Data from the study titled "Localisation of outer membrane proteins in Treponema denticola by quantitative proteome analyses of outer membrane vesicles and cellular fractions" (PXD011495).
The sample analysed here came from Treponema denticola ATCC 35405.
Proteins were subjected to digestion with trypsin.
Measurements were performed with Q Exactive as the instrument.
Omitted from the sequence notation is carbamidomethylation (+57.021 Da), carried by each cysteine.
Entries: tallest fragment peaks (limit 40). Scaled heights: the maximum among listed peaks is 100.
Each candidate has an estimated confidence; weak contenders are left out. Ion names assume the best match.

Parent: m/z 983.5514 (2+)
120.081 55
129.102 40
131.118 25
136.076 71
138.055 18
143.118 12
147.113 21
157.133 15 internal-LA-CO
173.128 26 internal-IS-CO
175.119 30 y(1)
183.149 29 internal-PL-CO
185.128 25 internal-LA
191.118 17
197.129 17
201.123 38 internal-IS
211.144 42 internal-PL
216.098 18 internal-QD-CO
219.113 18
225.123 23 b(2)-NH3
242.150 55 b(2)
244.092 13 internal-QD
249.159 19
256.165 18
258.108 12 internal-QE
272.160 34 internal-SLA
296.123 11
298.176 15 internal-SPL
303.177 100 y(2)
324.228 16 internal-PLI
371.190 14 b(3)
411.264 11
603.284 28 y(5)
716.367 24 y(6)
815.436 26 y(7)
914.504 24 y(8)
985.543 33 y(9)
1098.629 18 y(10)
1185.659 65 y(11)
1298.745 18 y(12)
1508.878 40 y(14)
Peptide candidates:
1. LQESPLISLAVVLGQDQR (99%)
PTMs: none | Molecular formula: C86H148N24O28 | Bond coverage: 13 of 17 | Protein match: AMP-binding enzyme family protein (TDE_1742, Q73LX0) | Position in protein: 524-541 | Taxon: Treponema denticola | Measured neutral mass: 1965.088 Da | Residues whose order the peaks leave open: L1-Q2, P5-L6, G14-D16